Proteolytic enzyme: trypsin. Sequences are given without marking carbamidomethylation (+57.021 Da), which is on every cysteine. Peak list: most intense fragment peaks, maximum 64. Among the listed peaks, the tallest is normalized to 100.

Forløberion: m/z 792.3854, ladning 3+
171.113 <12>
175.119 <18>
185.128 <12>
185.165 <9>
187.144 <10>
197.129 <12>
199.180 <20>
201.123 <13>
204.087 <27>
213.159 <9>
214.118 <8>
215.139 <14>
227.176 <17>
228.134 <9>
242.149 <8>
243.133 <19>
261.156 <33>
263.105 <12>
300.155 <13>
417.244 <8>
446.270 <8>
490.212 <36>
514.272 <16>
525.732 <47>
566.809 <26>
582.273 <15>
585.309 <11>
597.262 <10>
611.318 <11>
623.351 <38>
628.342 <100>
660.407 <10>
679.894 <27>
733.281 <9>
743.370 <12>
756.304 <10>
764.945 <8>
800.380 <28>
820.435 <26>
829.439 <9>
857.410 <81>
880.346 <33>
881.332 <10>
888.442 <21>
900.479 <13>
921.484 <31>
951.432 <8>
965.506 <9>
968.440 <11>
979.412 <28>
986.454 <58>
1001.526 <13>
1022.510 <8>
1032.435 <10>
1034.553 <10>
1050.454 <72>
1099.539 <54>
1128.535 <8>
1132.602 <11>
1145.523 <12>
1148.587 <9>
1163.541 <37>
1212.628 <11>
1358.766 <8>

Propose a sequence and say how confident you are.
AAAM(ox)EGADFVALILEGGDPNGVNK
Confidence: probable
Alternative assignments: none

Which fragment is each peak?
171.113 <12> [internal VA]
175.119 <18> [?]
185.128 <12> [internal AL]
185.165 <9> [?]
187.144 <10> [?]
197.129 <12> [?]
199.180 <20> [internal LI-CO]
201.123 <13> [?]
204.087 <27> [?]
213.159 <9> [?]
214.118 <8> [b3]
215.139 <14> [internal LE-CO]
227.176 <17> [internal LI]
228.134 <9> [?]
242.149 <8> [?]
243.133 <19> [internal LE]
261.156 <33> [y2]
263.105 <12> [?]
300.155 <13> [internal LEG]
417.244 <8> [y4]
446.270 <8> [?]
490.212 <36> [?]
514.272 <16> [?]
525.732 <47> [?]
566.809 <26> [?]
582.273 <15> [?]
585.309 <11> [?]
597.262 <10> [?]
611.318 <11> [y6-NH3]
623.351 <38> [?]
628.342 <100> [y6]
660.407 <10> [?]
679.894 <27> [?]
733.281 <9> [b8]
743.370 <12> [y7]
756.304 <10> [?]
764.945 <8> [?]
800.380 <28> [y8]
820.435 <26> [?]
829.439 <9> [?]
857.410 <81> [y9]
880.346 <33> [b9]
881.332 <10> [?]
888.442 <21> [?]
900.479 <13> [?]
921.484 <31> [?]
951.432 <8> [?]
965.506 <9> [?]
968.440 <11> [y10-H2O]
979.412 <28> [b10]
986.454 <58> [y10]
1001.526 <13> [?]
1022.510 <8> [?]
1032.435 <10> [b11-H2O]
1034.553 <10> [?]
1050.454 <72> [b11]
1099.539 <54> [y11]
1128.535 <8> [?]
1132.602 <11> [?]
1145.523 <12> [b12-H2O]
1148.587 <9> [?]
1163.541 <37> [b12]
1212.628 <11> [y12]
1358.766 <8> [?]

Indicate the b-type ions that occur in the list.
b3, b8, b9, b10, b11 and b12.

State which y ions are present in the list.
y2, y4, y6, y7, y8, y9, y10, y11 and y12.